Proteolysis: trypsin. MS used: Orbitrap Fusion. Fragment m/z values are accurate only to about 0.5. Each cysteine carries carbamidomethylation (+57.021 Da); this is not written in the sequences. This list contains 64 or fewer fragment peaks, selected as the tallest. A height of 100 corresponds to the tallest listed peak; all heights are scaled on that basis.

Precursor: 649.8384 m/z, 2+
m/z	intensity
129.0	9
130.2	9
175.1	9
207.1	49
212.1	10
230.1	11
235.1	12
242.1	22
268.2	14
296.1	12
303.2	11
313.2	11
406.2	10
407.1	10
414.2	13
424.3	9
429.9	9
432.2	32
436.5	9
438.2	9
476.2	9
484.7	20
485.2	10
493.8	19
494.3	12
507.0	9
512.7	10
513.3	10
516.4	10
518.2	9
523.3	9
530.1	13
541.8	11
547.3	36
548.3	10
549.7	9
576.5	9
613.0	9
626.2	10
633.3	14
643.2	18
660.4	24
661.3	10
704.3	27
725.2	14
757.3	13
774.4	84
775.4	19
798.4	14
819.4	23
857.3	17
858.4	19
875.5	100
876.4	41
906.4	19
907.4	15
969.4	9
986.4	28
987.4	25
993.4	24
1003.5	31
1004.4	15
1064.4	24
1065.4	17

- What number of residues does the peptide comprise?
  Peptide length = 11 residues.

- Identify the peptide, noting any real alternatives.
  1. (pyro)-QAIQTNLDEKR (prob. 99%)

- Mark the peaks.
    875.5 y7
  774.4 y6
  876.4 y7 13C
  547.3 y4
  432.2 y3
  1003.5 y8
  986.4 y8-NH3
  660.4 y5
  775.4 y6 13C
  858.4 y7-NH3
  1004.4 y8 13C
  268.2 a3
  757.3 y6-NH3
  414.2 y3-H2O
  296.1 b3
  303.2 y2
  661.3 y5 13C
  406.2 b4-H2O
  548.3 y4 13C
  438.2 y7^2
  175.1 y1
  424.3 b4

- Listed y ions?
  y1, y2, y3, y4, y5, y6, y7 and y8.

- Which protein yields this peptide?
  Phenylalanine--tRNA ligase alpha subunit (pheS, Q10YV2), residues 71 to 81.

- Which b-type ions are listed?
  b3 and b4.